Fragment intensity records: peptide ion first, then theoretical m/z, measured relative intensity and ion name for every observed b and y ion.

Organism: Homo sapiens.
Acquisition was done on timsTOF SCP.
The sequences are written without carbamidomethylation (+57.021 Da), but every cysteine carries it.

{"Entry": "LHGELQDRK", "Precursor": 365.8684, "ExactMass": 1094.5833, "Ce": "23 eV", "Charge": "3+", "ms2": [[251.150, 515, "b2"], [303.214, 890, "y2"], [308.172, 315, "b3"], [330.195, 957, "y5^2"], [394.717, 999, "y6^2"], [418.241, 539, "y3"], [423.227, 769, "y7^2"], [437.214, 612, "b4"], [491.757, 799, "y8^2"], [546.299, 509, "y4"], [659.383, 194, "y5"], [788.426, 454, "y6"], [845.448, 515, "y7"]]}

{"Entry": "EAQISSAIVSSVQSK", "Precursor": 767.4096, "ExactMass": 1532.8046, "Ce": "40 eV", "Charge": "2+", "ms2": [[234.145, 383, "y2"], [329.146, 999, "b3"], [362.203, 298, "y3"], [442.230, 430, "b4"], [461.272, 335, "y4"], [529.262, 377, "b5"], [548.304, 478, "y5"], [616.294, 452, "b6"], [635.336, 659, "y6"], [687.331, 340, "b7"], [734.404, 313, "y7"], [800.415, 372, "b8"], [847.488, 345, "y8"], [899.483, 313, "b9"], [918.525, 425, "y9"], [1005.557, 260, "y10"], [1073.547, 521, "b11"], [1092.589, 367, "y11"], [1205.674, 298, "y12"]]}

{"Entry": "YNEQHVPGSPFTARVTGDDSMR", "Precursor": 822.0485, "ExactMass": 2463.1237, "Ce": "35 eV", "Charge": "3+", "ms2": [[393.191, 511, "y3"], [628.788, 419, "b11^2"], [672.274, 152, "b5"], [771.342, 672, "b6"], [847.402, 999, "y16^2"], [1036.477, 364, "b19^2"]]}

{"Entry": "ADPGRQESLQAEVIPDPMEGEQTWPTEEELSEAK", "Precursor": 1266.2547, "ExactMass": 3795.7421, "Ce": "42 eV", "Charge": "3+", "ms2": [[434.225, 393, "y4"], [676.351, 409, "y6"], [691.339, 724, "b13^2"], [747.881, 692, "b14^2"], [841.380, 370, "b8"], [1045.965, 959, "y18^2"], [1082.522, 71, "b10"], [1132.537, 401, "y10"], [1152.005, 637, "y20^2"], [1208.547, 999, "y21^2"], [1240.074, 755, "b23^2"], [1258.081, 661, "y22^2"], [1381.671, 165, "b13"], [1494.755, 503, "b14"]]}

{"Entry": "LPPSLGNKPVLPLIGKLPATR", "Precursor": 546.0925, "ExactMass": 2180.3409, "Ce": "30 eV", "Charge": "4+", "ms2": [[428.274, 850, "y8^2"], [444.257, 683, "y4"], [557.341, 754, "y5"], [607.369, 999, "b12^2"], [855.541, 517, "y8"], [1065.678, 447, "y10"]]}